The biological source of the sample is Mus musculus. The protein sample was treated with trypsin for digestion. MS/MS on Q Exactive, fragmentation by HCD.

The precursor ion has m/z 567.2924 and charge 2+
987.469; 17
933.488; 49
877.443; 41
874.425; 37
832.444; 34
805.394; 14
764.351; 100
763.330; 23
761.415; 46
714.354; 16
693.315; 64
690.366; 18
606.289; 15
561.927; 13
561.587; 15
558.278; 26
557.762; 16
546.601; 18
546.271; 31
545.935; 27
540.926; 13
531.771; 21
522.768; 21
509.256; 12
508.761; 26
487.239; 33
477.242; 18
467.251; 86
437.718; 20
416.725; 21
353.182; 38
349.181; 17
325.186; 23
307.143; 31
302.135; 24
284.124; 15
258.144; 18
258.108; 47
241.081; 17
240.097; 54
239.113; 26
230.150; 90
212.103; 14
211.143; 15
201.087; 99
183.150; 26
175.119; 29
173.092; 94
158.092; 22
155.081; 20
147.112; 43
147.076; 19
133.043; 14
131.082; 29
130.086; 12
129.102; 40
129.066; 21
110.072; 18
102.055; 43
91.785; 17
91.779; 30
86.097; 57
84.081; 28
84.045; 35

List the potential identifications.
{"AETAANRIC(cam)K": "confident"}

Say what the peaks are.
- imm. E-H2O, 84.045
- imm. K-NH3, 84.081
- imm. L/I, 86.097
- imm. E, 102.055
- y1-H2O, 129.102
- y1-NH3, 130.086
- imm. C(cam), 133.043
- y1, 147.112
- a2, 173.092
- b2, 201.087
- b3-H2O, 284.124
- b3, 302.135
- y2, 307.143
- y7²⁺, 416.725
- y8²⁺, 467.251
- y9-H2O²⁺, 522.768
- y9²⁺, 531.771
- prec-H2O²⁺, 558.278
- y5, 690.366
- b7, 714.354
- y6, 761.415
- y7, 832.444
- y8, 933.488
- b9, 987.469
Likely co-fragmented peptide: EQIASEQSSR [z=2] - y1 175.119, b2 258.108, y3 349.181, y4 477.242, y6 693.315, y7 764.351, y8 877.443